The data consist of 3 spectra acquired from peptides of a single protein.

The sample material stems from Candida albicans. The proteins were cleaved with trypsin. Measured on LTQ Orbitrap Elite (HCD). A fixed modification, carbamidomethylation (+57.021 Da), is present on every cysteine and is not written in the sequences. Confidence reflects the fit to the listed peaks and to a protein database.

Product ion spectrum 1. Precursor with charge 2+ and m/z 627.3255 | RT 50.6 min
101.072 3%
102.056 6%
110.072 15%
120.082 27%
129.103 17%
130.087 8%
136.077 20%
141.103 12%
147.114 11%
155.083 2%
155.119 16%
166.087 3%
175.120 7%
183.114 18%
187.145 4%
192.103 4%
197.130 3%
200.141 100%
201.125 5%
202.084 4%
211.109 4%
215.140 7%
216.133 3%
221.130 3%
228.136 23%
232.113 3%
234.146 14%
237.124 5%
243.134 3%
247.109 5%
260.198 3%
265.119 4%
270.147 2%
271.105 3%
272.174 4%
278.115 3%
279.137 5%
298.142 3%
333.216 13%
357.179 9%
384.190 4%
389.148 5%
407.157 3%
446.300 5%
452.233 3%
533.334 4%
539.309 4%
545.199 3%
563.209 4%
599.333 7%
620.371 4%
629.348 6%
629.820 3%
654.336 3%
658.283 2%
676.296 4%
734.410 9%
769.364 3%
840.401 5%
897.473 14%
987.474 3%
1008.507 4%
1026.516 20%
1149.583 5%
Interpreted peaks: 102.056: Imm-E, 129.103: y1-H2O, 130.087: y1-NH3, 136.077: Imm-Y, 147.114: y1, 183.114: int(SI-H2O), 200.141: a2, 201.125: int(SI), 202.084: int(NS), 211.109: b2-NH3, 215.140: int(IE-CO), 216.133: y2-H2O, 228.136: b2, 234.146: y2, 243.134: int(IE), 278.115: int(YN), 333.216: y3, 357.179: b3, 389.148: int(EYN-H2O), 407.157: int(EYN), 446.300: y4, 533.334: y5, 620.371: y6, 734.410: y7, 897.473: y8, 1008.507: y9-H2O, 1026.516: y9
Sequence: NIEYNSSIVSK
How sure: 99%
Also possible: none

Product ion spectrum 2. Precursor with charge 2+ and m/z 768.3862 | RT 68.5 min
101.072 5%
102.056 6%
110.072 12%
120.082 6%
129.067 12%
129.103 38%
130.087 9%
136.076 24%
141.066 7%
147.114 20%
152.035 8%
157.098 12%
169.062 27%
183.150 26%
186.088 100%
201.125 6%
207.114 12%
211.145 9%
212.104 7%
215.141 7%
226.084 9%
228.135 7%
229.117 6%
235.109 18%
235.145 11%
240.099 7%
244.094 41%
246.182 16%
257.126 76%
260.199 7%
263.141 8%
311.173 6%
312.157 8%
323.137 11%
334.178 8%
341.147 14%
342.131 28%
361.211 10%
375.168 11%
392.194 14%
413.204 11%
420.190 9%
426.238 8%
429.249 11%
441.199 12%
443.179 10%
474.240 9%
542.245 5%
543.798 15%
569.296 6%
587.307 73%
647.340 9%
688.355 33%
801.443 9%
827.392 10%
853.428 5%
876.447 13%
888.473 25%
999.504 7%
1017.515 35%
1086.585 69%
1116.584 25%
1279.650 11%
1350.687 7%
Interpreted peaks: 101.072: Imm-Q, 102.056: Imm-E, 129.103: y1-H2O, 130.087: y1-NH3, 136.076: Imm-Y, 147.114: y1, 169.062: b2-NH3, 186.088: b2, 201.125: int(SI), 207.114: int(AY-CO), 215.141: int(IT), 229.117: int(VE), 235.109: int(AY), 235.145: int(YV-CO), 240.099: b3-NH3, 246.182: y2, 257.126: b3, 263.141: int(YV), 334.178: int(AYV), 342.131: int(PED), 361.211: y3, 392.194: a4, 420.190: b4, 441.199: int(PEDV), 443.179: int(TPED), 569.296: y5-H2O, 587.307: y5, 688.355: y6, 801.443: y7, 888.473: y8, 999.504: y9-H2O, 1017.515: y9, 1116.584: y10, 1279.650: y11, 1350.687: y12
Sequence: GQAYVESITPEDVK
How sure: 99%
Also possible: none

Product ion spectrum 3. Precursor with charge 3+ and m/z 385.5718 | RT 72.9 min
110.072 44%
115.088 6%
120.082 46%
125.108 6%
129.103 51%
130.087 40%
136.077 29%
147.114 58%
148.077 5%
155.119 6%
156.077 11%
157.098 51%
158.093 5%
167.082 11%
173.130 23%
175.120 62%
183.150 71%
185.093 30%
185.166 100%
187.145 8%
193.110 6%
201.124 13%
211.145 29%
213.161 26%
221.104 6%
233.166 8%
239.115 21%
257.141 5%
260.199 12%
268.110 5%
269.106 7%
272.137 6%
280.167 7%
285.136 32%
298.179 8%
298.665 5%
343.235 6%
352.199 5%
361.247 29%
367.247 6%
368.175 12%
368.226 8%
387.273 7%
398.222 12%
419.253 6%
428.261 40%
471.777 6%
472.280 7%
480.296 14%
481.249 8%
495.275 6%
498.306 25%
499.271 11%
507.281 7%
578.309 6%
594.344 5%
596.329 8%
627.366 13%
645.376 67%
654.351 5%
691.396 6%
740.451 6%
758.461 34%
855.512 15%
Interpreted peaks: 110.072: Imm-H, 120.082: Imm-F, 129.103: y1-H2O, 130.087: y1-NH3, 147.114: y1, 157.098: int(SP-CO), 167.082: int(SP-H2O), 173.130: int(LS-CO), 183.150: int(PI-CO), 185.093: int(SP), 185.166: a2, 201.124: int(LS), 211.145: int(PI), 213.161: b2, 221.104: int(HT-H2O), 239.115: int(HT), 257.141: int(FH-CO), 260.199: y2, 280.167: int(LSP-H2O), 285.136: int(FH), 298.179: int(LSP), 343.235: y3-H2O, 352.199: int(HTL), 361.247: y3, 398.222: int(IFH), 419.253: y7-H2O²⁺, 428.261: y7²⁺, 471.777: y8²⁺, 472.280: y8²⁺ isotope, 480.296: y4-H2O, 495.275: int(PIFH), 498.306: y4, 499.271: int(IFHT), 627.366: y5-H2O, 645.376: y5, 740.451: y6-H2O, 758.461: y6, 855.512: y7
Sequence: VLSPIFHTLK
How sure: 99%
Also possible: none

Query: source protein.
Eukaryotic translation initiation factor 3 subunit C (NIP1, Q5AML1).

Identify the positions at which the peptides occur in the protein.
VLSPIFHTLK (247-256), GQAYVESITPEDVK (411-424), NIEYNSSIVSK (459-469).

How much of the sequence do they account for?
Coverage by residue: 35 of 874 (4%).